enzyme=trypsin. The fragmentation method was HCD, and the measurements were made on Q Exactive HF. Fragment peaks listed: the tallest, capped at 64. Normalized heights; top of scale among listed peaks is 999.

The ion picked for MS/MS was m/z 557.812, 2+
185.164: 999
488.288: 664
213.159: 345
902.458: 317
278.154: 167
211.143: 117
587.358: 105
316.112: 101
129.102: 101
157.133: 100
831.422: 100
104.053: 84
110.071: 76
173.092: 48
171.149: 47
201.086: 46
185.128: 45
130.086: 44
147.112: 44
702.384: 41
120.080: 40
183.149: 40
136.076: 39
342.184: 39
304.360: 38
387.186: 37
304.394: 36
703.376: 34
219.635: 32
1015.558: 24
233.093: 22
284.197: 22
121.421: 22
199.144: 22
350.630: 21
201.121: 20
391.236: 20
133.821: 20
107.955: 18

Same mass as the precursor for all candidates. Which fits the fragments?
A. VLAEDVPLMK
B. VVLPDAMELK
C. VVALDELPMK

A.

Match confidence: fairly confident, 90%
Also possible: IVAEDVPLMK - doubtful, 5%
Fragment annotation (top candidate):
* 104.05 = imm. M
* 129.10 = y1-H2O
* 130.09 = y1-NH3
* 147.11 = y1
* 157.13 = internal-LA-CO
* 173.09 = internal-AE-CO
* 183.15 = internal-PL-CO
* 185.13 = internal-LA
* 185.16 = a2
* 201.09 = internal-AE
* 211.14 = internal-PL
* 213.16 = b2
* 278.15 = y2
* 284.20 = b3
* 316.11 = internal-AED
* 342.18 = internal-PLM
* 391.24 = y3
* 488.29 = y4
* 587.36 = y5
* 702.38 = y6
* 831.42 = y7
* 902.46 = y8
* 1015.56 = y9